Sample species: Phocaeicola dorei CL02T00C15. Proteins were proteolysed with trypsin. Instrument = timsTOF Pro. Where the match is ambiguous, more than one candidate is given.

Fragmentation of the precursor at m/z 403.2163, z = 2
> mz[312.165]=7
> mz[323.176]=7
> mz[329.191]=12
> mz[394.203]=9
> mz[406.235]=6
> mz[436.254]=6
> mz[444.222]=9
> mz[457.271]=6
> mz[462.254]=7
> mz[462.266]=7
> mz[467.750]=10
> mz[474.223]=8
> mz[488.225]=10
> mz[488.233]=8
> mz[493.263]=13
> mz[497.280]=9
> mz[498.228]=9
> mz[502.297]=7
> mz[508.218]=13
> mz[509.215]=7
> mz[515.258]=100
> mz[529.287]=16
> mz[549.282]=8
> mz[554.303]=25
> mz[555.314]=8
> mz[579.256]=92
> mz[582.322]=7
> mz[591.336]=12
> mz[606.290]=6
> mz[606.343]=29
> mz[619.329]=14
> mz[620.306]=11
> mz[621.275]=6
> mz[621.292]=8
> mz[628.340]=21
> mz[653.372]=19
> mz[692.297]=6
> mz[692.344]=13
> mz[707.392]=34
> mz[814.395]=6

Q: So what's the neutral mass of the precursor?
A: Subtract 1.00728 from the m/z and multiply the result by 2: 804.418 Da.

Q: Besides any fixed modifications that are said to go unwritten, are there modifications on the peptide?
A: Yes. To be listed: oxidation on M6.

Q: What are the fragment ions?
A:
329.191 → y3-CH4SO
394.203 → parent-H2O^2
444.222 → y4-CH4SO
508.218 → y4
515.258 → y5-CH4SO
579.256 → y5
628.340 → y6-CH4SO
692.344 → y6

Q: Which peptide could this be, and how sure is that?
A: LIADAM(ox)R
Chance of being right: 0.95

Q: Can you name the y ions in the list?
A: y4, y5 and y6.

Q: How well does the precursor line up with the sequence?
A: Error in ppm: +2.1 (calculated m/z 403.2155).

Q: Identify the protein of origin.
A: Chaperonin GroEL (groL, A0AA95HUB2), residues 161 to 167; the same sequence is also encoded elsewhere (other genes: 1).

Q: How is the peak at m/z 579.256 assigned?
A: The m/z 579.256 peak is y5, meaning the last 5 residues (ADAMR), charge 1+.